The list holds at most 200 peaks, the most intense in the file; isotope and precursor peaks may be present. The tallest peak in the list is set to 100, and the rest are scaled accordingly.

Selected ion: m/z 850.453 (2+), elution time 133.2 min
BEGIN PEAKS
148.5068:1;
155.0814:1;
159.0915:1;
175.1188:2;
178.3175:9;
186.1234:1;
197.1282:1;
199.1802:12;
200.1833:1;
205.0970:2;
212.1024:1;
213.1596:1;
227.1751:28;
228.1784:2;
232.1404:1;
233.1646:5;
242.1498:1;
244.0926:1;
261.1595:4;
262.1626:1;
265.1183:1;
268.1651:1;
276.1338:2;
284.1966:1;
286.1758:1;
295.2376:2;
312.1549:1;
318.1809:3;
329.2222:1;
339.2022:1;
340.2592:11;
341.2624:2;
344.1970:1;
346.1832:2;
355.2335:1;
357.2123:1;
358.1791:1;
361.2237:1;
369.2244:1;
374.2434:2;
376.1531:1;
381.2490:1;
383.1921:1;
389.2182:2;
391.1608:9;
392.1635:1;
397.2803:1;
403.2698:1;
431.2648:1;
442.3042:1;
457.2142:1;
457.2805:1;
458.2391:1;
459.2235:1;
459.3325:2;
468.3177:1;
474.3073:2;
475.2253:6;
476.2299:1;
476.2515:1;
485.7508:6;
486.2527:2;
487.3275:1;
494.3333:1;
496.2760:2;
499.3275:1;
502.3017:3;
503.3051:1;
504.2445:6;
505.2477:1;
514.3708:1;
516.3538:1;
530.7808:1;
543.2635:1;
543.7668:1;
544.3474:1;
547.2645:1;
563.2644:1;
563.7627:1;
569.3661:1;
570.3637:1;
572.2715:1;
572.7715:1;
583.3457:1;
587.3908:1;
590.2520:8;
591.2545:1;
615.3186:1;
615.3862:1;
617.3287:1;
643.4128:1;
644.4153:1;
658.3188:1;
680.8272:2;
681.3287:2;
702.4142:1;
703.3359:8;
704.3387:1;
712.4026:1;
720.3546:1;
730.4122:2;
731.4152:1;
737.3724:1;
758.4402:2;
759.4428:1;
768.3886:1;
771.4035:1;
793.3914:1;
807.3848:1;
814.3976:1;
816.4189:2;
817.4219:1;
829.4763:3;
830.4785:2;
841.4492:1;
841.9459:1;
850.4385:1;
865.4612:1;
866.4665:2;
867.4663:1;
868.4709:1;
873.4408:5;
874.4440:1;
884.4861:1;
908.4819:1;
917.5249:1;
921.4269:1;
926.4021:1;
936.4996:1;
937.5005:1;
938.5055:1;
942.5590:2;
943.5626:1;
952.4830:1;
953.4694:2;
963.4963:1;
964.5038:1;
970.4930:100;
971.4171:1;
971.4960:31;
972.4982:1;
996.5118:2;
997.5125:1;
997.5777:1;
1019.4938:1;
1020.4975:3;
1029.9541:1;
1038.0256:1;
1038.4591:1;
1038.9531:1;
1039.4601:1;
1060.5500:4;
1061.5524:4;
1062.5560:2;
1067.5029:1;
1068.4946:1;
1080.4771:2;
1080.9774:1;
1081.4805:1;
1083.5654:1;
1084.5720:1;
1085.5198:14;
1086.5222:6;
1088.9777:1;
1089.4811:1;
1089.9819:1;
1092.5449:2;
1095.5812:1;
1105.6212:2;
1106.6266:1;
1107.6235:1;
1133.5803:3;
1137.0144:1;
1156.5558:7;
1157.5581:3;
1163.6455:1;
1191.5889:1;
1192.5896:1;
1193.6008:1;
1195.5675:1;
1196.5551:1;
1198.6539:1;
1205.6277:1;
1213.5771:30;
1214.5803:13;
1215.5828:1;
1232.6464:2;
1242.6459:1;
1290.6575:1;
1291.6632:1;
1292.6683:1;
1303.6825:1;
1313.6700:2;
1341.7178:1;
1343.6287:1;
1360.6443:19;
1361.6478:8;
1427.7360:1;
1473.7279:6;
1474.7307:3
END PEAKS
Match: LLLFGADPGLIDENGR (very strong)
Mods: none
Calculated monoisotopic mass: 1698.8941 Da
Explained intensity: 76%
Cleavages seen: 14 of 15
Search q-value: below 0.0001
Observed mass: 1698.891 Da
Stretches of unproven order: none
Interpreted peaks:
155.0814 internal PG
175.1188 y1
199.1802 a2
200.1833 a2 13C
205.0970 internal FG
227.1751 b2
228.1784 b2 13C
232.1404 y2
233.1646 internal LF-CO
244.0926 internal EN
261.1595 internal LF
262.1626 internal LF 13C
268.1651 internal PGL
276.1338 internal FGA
284.1966 internal GLI
318.1809 internal LFG
340.2592 b3
341.2624 b3 13C
346.1832 y3
374.2434 internal LLF
381.2490 internal PGLI
383.1921 internal DPGL
389.2182 internal LFGA
391.1608 internal FGAD
392.1635 internal FGAD 13C
431.2648 internal LLFG
457.2142 y4-H2O
459.3325 a4
475.2253 y4
476.2299 y4 13C
485.7508 y9 2+
486.2527 y9 2+ 13C
487.3275 b4
496.2760 internal PGLID
516.3538 a5
543.2635 y10 2+
543.7668 y10 2+ 13C
544.3474 b5
587.3908 a6
590.2520 y5
591.2545 y5 13C
615.3862 b6
680.8272 y13 2+
681.3287 y13 2+ 13C
702.4142 a7
703.3359 y6
704.3387 y6 13C
712.4026 b7-H2O
730.4122 b7
731.4152 b7 13C
737.3724 y14 2+
816.4189 y7
817.4219 y7 13C
841.4492 parent-H2O 2+
841.9459 parent-H2O 2+ 13C
873.4408 y8
874.4440 y8 13C
884.4861 b9
952.4830 y9-H2O
953.4694 y9-NH3
970.4930 y9
971.4960 y9 13C
972.4982 y9 13C2
997.5777 b10
1067.5029 y10-H2O
1085.5198 y10
1086.5222 y10 13C
1156.5558 y11
1157.5581 y11 13C
1195.5675 y12-H2O
1196.5551 y12-NH3
1213.5771 y12
1214.5803 y12 13C
1215.5828 y12 13C2
1343.6287 y13-NH3
1360.6443 y13
1361.6478 y13 13C
1473.7279 y14
1474.7307 y14 13C

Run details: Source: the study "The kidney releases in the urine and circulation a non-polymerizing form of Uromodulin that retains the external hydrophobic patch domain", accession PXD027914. Experimental condition: organism: Homo sapiens; method: Orbitrap Fusion Lumos, trypsin digest, EThcD. Proteolytic enzyme: trypsin. The data were collected using HCD fragmentation.